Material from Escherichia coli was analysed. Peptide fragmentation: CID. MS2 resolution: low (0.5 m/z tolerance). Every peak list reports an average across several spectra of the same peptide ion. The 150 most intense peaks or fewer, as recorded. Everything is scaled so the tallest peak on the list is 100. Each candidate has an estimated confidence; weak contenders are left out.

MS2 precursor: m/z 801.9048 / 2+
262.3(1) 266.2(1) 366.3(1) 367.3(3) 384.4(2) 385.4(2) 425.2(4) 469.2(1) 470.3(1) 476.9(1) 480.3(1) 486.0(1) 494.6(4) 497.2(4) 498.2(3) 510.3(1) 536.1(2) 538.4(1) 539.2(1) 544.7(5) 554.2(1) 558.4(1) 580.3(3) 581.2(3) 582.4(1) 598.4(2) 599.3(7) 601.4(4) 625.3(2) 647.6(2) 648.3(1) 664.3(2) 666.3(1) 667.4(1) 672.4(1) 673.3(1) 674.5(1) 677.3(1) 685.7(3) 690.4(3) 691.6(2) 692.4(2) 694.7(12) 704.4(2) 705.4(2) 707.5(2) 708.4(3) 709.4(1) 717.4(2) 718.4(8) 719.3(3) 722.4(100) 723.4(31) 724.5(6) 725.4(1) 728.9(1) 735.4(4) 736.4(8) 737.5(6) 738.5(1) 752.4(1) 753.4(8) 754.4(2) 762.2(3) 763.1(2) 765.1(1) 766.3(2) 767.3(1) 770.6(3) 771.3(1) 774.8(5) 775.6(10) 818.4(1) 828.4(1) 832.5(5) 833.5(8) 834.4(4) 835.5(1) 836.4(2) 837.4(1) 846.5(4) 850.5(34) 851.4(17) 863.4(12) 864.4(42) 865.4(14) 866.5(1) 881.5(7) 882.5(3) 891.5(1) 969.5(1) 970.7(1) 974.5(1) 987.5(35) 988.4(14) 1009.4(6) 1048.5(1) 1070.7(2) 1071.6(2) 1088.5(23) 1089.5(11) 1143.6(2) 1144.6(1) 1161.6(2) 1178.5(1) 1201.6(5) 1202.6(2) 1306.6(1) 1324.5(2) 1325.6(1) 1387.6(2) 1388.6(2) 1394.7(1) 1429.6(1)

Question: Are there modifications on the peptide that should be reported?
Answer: Negative.

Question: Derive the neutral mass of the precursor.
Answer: That works out to 1601.795 Da: (m/z − 1.00728) × 2.

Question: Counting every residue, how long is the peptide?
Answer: 13 residues in total.

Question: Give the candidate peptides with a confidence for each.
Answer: QSWLTHQPSLYSR
Match confidence: 99%

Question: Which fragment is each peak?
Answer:
425.2  y(3)
722.4  y(6)
850.5  y(7)
987.5  y(8)
1088.5  y(9)
544.7  y(9)++
1201.6  y(10)
601.4  y(10)++
694.7  y(11)++
753.4  b(6)
881.5  b(7)
705.4  y(6)-NH3
832.5  y(7)-H2O
833.5  y(7)-NH3
1070.7  y(9)-H2O
497.2  b(4)-H2O
599.3  b(5)-NH3
735.4  b(6)-H2O
736.4  b(6)-NH3
863.4  b(7)-H2O
864.4  b(7)-NH3
1161.6  b(10)-NH3
723.4  y(6) isotope
754.4  b(6) isotope
834.4  y(7)-NH3 isotope
851.4  y(7) isotope
865.4  b(7)-NH3 isotope
882.5  b(7) isotope
988.4  y(8) isotope
1071.6  y(9)-H2O isotope
1089.5  y(9) isotope
1202.6  y(10) isotope

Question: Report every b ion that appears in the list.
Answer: b6 and b7.

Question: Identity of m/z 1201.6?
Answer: m/z 1201.6 is labelled y(10), which refers to the last 10 residues (LTHQPSLYSR), charge 1+.